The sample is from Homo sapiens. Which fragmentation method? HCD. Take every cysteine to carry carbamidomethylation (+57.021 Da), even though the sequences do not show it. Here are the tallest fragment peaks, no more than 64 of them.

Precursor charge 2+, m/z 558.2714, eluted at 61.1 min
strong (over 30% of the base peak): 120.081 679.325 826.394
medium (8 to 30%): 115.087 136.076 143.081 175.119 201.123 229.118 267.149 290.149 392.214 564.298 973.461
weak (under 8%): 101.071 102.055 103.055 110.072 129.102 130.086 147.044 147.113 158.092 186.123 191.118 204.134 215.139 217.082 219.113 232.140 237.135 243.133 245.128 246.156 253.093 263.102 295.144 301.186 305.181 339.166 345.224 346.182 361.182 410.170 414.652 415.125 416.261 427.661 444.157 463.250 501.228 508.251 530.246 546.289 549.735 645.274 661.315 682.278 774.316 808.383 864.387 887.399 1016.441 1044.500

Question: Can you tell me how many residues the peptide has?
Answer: A total of 11 residues.

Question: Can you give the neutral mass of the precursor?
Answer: Neutral mass: 1114.528 Da; formula: (m/z − 1.00728) × 2.

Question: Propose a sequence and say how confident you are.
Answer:
- AAFFDTASTGK: 99%

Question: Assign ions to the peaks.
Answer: 147.113 is y1, 204.134 is y2, 305.181 is y3, 392.214 is y4, 463.250 is y5, 564.298 is y6, 679.325 is y7, 826.394 is y8, 973.461 is y9, 1044.500 is y10, 143.081 is b2, 290.149 is b3, 129.102 is y1-H2O, 130.086 is y1-NH3, 186.123 is y2-H2O, 546.289 is y6-H2O, 661.315 is y7-H2O, 808.383 is y8-H2O, 115.087 is a2, 191.118 is int. AF-CO, 217.082 is int. DT, 219.113 is int. AF, 263.102 is int. FD, 267.149 is int. FF-CO, 295.144 is int. FF, 410.170 is int. FFD, 120.081 is imm. F

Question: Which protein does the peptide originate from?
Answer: Fibrinogen alpha chain (FGA, P02671), residues 517 to 527.

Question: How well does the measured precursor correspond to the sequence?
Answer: Error in ppm: -1.1 (calculated m/z 558.2720).